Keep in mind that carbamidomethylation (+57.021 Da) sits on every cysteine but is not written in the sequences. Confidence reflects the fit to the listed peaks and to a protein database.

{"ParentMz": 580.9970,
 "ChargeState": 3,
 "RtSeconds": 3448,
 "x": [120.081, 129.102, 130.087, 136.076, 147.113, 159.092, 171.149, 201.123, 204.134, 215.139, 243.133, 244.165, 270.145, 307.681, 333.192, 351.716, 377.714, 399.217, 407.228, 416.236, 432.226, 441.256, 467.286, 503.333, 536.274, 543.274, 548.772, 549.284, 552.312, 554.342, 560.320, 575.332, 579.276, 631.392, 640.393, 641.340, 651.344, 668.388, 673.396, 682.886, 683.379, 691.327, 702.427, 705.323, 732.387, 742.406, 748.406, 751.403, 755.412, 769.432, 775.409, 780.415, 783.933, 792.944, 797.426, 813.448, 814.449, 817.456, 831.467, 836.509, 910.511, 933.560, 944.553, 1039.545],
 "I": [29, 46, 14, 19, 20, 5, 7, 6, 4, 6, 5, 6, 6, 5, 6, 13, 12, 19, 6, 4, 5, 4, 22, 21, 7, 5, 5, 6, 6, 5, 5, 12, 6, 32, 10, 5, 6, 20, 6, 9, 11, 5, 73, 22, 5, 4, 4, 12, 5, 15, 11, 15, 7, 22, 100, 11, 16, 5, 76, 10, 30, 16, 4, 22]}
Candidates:
* [Carbamyl]-IQRLNELEAQTRVK [99%]
Modifications: carbamylation on the N-terminus
Elemental formula: C73H129N25O24
Calculated mass: 1739.9642 Da
Precursor mass error: +2.8 ppm
Intensity explained: 64%
Measured neutral mass: 1739.969 Da
Residues the ladder does not order: Q2-R3, T11-R12
Identified fragments:
- y_1, 147.113
- y_4, 503.333
- y_5, 631.392
- y_6, 702.427
- y_6^2+, 351.716
- y_7, 831.467
- y_7^2+, 416.236
- y_8, 944.553
- y_13^2+, 792.944
- b_3, 441.256
- b_4, 554.342
- b_5, 668.388
- b_6, 797.426
- b_6^2+, 399.217
- b_7, 910.511
- b_8, 1039.545
- b_12^2+, 748.406
- y_1-NH3, 130.087
- y_5-NH3^2+, 307.681
- y_7-NH3, 814.449
- y_7-H2O^2+, 407.228
- y_13-H2O^2+, 783.933
- a_1, 129.102
- a_5, 640.393
- a_6, 769.432
- internal EL-CO, 215.139
- internal EL, 243.133

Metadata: organism=Homo sapiens. Experimental condition: strain: U2OS; treatment: hydroxyurea; time: 2 h; extract: His10-SUMO-2 conjugate purification (denaturing). Protein cleavage by trypsin. Acquired with HCD fragmentation.